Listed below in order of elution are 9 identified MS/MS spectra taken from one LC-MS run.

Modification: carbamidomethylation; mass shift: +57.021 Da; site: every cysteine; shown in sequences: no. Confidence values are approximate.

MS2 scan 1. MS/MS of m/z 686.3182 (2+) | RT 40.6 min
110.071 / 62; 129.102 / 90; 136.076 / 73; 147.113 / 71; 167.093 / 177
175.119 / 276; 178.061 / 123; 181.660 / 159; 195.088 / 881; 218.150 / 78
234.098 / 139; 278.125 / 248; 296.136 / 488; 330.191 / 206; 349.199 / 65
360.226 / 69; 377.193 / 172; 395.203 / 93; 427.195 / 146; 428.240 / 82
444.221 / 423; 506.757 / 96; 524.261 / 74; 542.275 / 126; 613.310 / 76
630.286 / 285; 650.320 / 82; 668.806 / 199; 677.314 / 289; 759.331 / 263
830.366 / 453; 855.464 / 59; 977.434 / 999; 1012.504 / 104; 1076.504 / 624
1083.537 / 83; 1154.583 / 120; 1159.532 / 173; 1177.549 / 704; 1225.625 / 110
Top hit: GHTVFAEGEPGDR (prob. 99%)
Modified residues: none
Elemental formula: C58H86N18O21
Calculated mass: 1370.6215 Da
Share of listed intensity explained: 78%
Taxon: Mycobacterium tuberculosis
Ions assigned: [(175.119, "y1 +R"), (444.221, "y4 +PGD"), (630.286, "y6 +GE"), (759.331, "y7 +E"), (830.366, "y8 +A"), (977.434, "y9 +F"), (1076.504, "y10 +V"), (1177.549, "y11 +T"), (195.088, "b2 +GH"), (296.136, "b3 +T"), (395.203, "b4 +V"), (542.275, "b5 +F"), (613.310, "b6 +A"), (427.195, "y4-NH3"), (1159.532, "y11-H2O"), (278.125, "b3-H2O"), (377.193, "b4-H2O"), (524.261, "b5-H2O"), (167.093, "a2"), (677.314, "prec-H2O²⁺"), (110.071, "imm H")]

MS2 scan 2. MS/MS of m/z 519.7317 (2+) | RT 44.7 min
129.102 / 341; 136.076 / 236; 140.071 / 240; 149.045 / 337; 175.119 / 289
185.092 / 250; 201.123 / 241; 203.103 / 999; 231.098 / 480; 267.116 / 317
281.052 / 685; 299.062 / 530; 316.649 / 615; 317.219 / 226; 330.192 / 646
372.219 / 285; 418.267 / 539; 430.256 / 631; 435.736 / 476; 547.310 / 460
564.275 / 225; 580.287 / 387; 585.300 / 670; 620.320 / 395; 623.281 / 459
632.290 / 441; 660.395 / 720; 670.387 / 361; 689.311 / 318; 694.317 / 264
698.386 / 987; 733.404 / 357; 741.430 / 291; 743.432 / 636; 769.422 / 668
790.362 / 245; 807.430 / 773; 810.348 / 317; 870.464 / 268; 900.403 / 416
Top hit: VEMDEPYR (prob. 90%)
Modified residues: none
Elemental formula: C44H67N11O16S
Calculated mass: 1037.4488 Da
Share of listed intensity explained: 7%
Taxon: Mycobacterium tuberculosis
Ions assigned: [(175.119, "y1 +R"), (564.275, "y4 +EPY"), (810.348, "y6 +MD"), (201.123, "a2"), (136.076, "imm Y")]
Likely co-fragmented peptide: ERELGLATGPDGKES/3 at m/z 520.26, with b5 585.300, y6 632.290, y7 689.311, b6 698.386, b7 769.422, y8 790.362, b8 870.464

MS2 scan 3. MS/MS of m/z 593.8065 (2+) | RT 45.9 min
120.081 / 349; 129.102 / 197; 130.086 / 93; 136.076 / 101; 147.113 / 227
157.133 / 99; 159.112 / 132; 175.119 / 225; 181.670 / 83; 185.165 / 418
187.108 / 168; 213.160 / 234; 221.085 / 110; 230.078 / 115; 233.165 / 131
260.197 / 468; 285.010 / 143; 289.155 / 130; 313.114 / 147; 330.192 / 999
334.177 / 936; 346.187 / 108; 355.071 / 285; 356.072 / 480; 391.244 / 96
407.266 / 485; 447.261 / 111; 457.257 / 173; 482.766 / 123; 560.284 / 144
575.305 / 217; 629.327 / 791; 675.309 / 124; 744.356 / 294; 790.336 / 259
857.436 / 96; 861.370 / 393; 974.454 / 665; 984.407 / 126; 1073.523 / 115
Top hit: IVLADDAEGQR (prob. 99%)
Modified residues: none
Elemental formula: C49H83N15O19
Calculated mass: 1185.5990 Da
Share of listed intensity explained: 24%
Taxon: Mycobacterium tuberculosis
Ions assigned: [(175.119, "y1 +R"), (560.284, "y5"), (675.309, "y6 +D"), (790.336, "y7 +D"), (861.370, "y8 +A"), (974.454, "y9 +L"), (1073.523, "y10 +V"), (213.160, "b2 +IV"), (185.165, "a2")]

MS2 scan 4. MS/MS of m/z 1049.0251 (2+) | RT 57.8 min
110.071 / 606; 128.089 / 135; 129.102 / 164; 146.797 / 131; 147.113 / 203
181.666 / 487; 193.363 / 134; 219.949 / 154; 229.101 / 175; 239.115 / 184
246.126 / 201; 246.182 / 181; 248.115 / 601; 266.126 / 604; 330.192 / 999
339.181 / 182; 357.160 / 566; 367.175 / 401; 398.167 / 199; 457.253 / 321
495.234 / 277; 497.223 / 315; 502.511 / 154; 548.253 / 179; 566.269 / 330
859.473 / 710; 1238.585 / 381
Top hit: GAHTGAAASGDAVTAPMQGTVVK (prob. 90%)
Modified residues: none
Elemental formula: C87H145N27O31S
Calculated mass: 2096.0321 Da
Share of listed intensity explained: 64%
Taxon: Mycobacterium tuberculosis
Ions assigned: [(147.113, "y1 +K"), (246.182, "y2 +V"), (859.473, "y8"), (266.126, "b3 +GAH"), (367.175, "b4 +T"), (495.234, "b6 +GA"), (566.269, "b7 +A"), (1238.585, "b15"), (129.102, "y1-H2O"), (248.115, "b3-H2O"), (548.253, "b7-H2O"), (339.181, "a4"), (229.101, "PM internal"), (239.115, "HT internal"), (357.160, "PMQ internal"), (110.071, "imm H")]

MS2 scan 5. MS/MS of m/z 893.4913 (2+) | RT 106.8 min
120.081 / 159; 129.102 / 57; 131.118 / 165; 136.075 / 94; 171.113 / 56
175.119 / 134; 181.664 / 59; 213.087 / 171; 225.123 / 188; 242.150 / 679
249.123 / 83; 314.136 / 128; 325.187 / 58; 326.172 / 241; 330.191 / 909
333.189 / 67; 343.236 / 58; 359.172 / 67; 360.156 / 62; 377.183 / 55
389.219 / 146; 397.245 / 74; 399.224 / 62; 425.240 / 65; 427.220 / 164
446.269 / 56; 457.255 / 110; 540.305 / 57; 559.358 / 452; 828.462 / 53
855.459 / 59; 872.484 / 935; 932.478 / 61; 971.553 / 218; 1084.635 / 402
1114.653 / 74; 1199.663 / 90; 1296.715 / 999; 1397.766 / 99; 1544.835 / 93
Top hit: IQFTPDLVPTDIIGTR (prob. 99%)
Modified residues: none
Elemental formula: C81H132N20O25
Calculated mass: 1784.9672 Da
Share of listed intensity explained: 76%
Taxon: Mycobacterium tuberculosis
Ions assigned: [(175.119, "y1 +R"), (333.189, "y3 +GT"), (446.269, "y4 +I"), (559.358, "y5 +I"), (872.484, "y8 +PTD"), (971.553, "y9 +V"), (1084.635, "y10 +L"), (1199.663, "y11 +D"), (1296.715, "y12 +P"), (1397.766, "y13 +T"), (1544.835, "y14 +F"), (242.150, "b2 +IQ"), (389.219, "b3 +F"), (855.459, "y8-NH3"), (225.123, "b2-NH3"), (171.113, "IG internal"), (213.087, "PD internal"), (249.123, "FT internal"), (314.136, "TPD internal"), (326.172, "PDL internal"), (359.172, "QFT-H2O internal"), (377.183, "QFT internal"), (399.224, "DIIG internal"), (425.240, "PDLV internal"), (427.220, "TPDL internal"), (540.305, "PTDII internal"), (120.081, "imm F")]

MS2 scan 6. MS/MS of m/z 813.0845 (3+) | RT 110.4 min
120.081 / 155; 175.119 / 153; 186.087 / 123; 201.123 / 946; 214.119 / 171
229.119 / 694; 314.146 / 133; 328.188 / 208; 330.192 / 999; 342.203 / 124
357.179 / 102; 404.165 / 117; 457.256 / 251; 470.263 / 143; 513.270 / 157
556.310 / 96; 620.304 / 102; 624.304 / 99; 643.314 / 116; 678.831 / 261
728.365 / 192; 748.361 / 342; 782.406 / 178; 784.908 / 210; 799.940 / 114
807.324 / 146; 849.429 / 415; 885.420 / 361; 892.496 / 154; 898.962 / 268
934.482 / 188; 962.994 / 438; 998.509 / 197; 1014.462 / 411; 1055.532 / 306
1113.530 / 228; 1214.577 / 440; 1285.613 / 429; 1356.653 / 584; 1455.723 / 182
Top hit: DLVNAGAVELVAATVEHGASSEAAR (prob. 99%)
Modified residues: none
Elemental formula: C102H169N31O38
Calculated mass: 2436.2245 Da
Share of listed intensity explained: 78%
Taxon: Mycobacterium tuberculosis
Ions assigned: [(175.119, "y1 +R"), (620.304, "y6"), (748.361, "y8 +GA"), (885.420, "y9 +H"), (1014.462, "y10 +E"), (1113.530, "y11 +V"), (1214.577, "y12 +T"), (1285.613, "y13 +A"), (643.314, "y13²⁺"), (1356.653, "y14 +A"), (678.831, "y14²⁺"), (1455.723, "y15 +V"), (728.365, "y15²⁺"), (784.908, "y16²⁺ +L"), (849.429, "y17²⁺ +E"), (898.962, "y18²⁺ +V"), (934.482, "y19²⁺ +A"), (962.994, "y20²⁺ +G"), (998.509, "y21²⁺ +A"), (1055.532, "y22²⁺ +N"), (229.119, "b2 +DL"), (328.188, "b3 +V"), (513.270, "b5 +NA"), (624.304, "b7-NH3"), (201.123, "a2"), (186.087, "NA internal"), (214.119, "VN internal"), (314.146, "NAGA internal"), (342.203, "VEL internal"), (357.179, "GAVE internal")]

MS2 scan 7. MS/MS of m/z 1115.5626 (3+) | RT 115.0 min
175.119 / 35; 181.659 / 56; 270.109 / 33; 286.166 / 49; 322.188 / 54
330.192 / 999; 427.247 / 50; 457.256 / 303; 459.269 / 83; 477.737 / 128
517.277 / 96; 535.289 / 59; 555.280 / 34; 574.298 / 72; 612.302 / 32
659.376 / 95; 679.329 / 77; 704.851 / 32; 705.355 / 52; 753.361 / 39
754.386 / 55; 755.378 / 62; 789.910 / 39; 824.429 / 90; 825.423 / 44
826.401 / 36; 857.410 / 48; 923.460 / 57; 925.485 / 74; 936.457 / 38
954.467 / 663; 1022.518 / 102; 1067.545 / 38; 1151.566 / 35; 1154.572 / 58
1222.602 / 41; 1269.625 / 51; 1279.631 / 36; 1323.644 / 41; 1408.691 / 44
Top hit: GLPGDTALVTGPEAEVAAVIDVDSLPPADDVGAGR (prob. 90%)
Modified residues: none
Elemental formula: C144H234N38O53
Calculated mass: 3343.6783 Da
Share of listed intensity explained: 36%
Taxon: Mycobacterium tuberculosis
Ions assigned: [(175.119, "y1 +R"), (459.269, "y5"), (574.298, "y6 +D"), (857.410, "y9 +PAD"), (954.467, "y10 +P"), (477.737, "y10²⁺"), (1067.545, "y11 +L"), (1154.572, "y12 +S"), (1269.625, "y13 +D"), (612.302, "b7"), (925.485, "b10 +LVT"), (1279.631, "b14"), (1408.691, "b15 +E"), (936.457, "y10-H2O"), (270.109, "PGD internal"), (555.280, "PGDTAL internal")]

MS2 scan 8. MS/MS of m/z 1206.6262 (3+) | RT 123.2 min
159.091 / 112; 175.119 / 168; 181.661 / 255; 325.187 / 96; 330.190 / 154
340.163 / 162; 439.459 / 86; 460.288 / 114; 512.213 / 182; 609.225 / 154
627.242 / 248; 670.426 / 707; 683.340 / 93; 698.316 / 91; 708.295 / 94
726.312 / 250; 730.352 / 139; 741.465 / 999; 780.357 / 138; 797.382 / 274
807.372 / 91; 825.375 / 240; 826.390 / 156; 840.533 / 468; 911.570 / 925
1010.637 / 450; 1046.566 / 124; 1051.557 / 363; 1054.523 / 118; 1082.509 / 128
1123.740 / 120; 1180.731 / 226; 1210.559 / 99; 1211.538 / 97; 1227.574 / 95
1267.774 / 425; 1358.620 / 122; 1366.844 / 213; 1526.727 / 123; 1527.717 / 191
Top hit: NPITGANEPFGEWLPGGQGDDVVSGLVAVAPITALR (prob. 90%)
Modified residues: none
Elemental formula: C162H253N43O51
Calculated mass: 3616.8526 Da
Share of listed intensity explained: 68%
Taxon: Mycobacterium tuberculosis
Ions assigned: [(175.119, "y1 +R"), (460.288, "y4 +TAL"), (670.426, "y6 +PI"), (741.465, "y7 +A"), (840.533, "y8 +V"), (911.570, "y9 +A"), (1010.637, "y10 +V"), (1180.731, "y12 +GL"), (1267.774, "y13 +S"), (1366.844, "y14 +V"), (1046.566, "y22²⁺"), (325.187, "b3 +NPI"), (797.382, "b8"), (1227.574, "b12"), (1526.727, "b14 +WL"), (780.357, "b8-NH3"), (340.163, "PGGQ internal"), (512.213, "PGGQGD internal"), (730.352, "PFGEWL internal"), (159.091, "imm W"), (1527.717, "b14 isotope")]

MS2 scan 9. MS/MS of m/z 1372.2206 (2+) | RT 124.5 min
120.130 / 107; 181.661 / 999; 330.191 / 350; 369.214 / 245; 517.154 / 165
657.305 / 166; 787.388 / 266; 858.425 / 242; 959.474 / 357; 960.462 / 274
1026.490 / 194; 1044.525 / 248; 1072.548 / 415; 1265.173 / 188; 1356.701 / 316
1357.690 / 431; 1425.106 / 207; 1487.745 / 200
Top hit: ANVPASLVEYVIMGQVLTAGAGQMPAR (prob. 90%)
Modified residues: none
Elemental formula: C120H199N33O36S2
Calculated mass: 2742.4197 Da
Share of listed intensity explained: 43%
Taxon: Mycobacterium tuberculosis
Ions assigned: [(787.388, "y8"), (858.425, "y9 +A"), (959.474, "y10 +T"), (1072.548, "y11 +L"), (1356.701, "y14 +GQV"), (1487.745, "y15 +M"), (1044.525, "b10"), (369.214, "PASL internal")]

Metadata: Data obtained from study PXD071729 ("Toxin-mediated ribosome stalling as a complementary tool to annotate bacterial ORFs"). The sample was taken from Mycobacterium tuberculosis H37Rv. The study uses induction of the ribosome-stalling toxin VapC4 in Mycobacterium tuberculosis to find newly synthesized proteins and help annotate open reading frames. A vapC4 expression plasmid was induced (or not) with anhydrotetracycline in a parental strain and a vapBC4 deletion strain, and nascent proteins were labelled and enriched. Proteins were proteolysed with trypsin. Instrument used: Orbitrap Eclipse.